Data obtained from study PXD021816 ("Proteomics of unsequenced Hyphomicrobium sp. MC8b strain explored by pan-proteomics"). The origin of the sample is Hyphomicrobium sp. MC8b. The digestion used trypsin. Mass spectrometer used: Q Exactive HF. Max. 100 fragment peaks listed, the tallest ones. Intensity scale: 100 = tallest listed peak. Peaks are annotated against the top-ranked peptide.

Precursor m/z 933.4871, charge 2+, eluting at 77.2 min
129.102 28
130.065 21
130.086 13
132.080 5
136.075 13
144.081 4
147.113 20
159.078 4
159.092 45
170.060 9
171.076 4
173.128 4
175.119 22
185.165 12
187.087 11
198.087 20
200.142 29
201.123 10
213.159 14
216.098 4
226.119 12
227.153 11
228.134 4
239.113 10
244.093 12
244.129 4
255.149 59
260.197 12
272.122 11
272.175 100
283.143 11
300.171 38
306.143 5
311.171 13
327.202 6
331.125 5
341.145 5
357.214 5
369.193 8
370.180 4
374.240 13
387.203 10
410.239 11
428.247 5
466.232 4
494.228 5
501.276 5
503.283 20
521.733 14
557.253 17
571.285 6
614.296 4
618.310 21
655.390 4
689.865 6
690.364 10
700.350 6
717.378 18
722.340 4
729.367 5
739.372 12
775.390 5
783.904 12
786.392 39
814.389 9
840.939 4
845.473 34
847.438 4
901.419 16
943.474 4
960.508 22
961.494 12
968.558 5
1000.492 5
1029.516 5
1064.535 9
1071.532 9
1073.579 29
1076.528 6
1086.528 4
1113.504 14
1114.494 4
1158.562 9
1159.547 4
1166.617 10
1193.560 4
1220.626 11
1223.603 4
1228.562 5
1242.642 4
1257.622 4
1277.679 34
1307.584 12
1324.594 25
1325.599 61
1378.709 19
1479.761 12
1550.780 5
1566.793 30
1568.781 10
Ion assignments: {"y1": 147.113, "y2": 260.197, "y3": 374.240, "y4": 503.283, "y5": 618.310, "y6": 717.378, "y7": 845.473, "y8": 960.508, "y9": 1073.579, "y11": 1277.679, "y12": 1378.709, "y12++": 689.865, "y13": 1479.761, "y14": 1566.793, "y14++": 783.904, "b2": 300.171, "b3": 387.203, "y1-H2O": 129.102, "y1-NH3": 130.086, "y3-NH3": 357.214, "y6-NH3": 700.350, "y8-NH3": 943.474, "b3-H2O": 369.193, "b5-H2O": 571.285, "a2": 272.175, "int. TG": 159.078, "int. LS-CO": 173.128, "int. LS": 201.123, "int. EN-CO": 216.098, "int. NL": 228.134, "int. EN": 244.093, "int. DK": 244.129, "int. TGF": 306.143, "W immonium": 159.092}
Interpretation: WLSTTGFLDKVDENLK (0.99)
Chemical formula: C85H132N20O27 | Error: +1.4 ppm | Cleavages seen: 13 of 15 | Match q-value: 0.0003 | Precursor neutral mass: 1864.960 Da | Residues the ladder does not order: W1-L2, G6-F7